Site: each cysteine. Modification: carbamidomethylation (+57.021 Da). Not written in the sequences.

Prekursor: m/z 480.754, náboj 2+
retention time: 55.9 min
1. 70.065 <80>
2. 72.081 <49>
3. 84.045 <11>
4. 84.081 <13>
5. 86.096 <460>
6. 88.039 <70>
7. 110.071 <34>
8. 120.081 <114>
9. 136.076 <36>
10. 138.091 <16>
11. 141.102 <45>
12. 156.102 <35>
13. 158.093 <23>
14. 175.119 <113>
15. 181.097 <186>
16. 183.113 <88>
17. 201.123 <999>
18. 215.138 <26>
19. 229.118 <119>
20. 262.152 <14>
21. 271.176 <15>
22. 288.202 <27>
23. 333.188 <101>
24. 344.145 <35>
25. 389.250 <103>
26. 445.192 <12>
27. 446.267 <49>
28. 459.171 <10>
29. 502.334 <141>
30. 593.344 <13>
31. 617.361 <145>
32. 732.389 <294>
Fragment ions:
175.119 y1 +R
288.202 y2 +L
389.250 y3 +T
502.334 y4 +L
617.361 y5 +D
732.389 y6 +D
229.118 b2 +DL
344.145 b3 +D
459.171 b4 +D
158.093 y1-NH3
271.176 y2-NH3
88.039 a1
201.123 a2
215.138 int LT
445.192 int DDLT
86.096 L/I immonium
Rank 1: DLDDLTLR
Confidence: 99%
Calculated mass: 959.4924 Da
Backbone bonds with an ion: 6 of 7
Protein match: Chemotaxis protein CheV2 (cheV2, O25337)
Species: Helicobacter pylori
Order not shown by the fragments: D1-L2

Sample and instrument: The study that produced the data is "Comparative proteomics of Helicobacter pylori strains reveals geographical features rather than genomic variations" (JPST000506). Sample conditions: organism: Helicobacter pylori. Proteins were subjected to digestion with trypsin.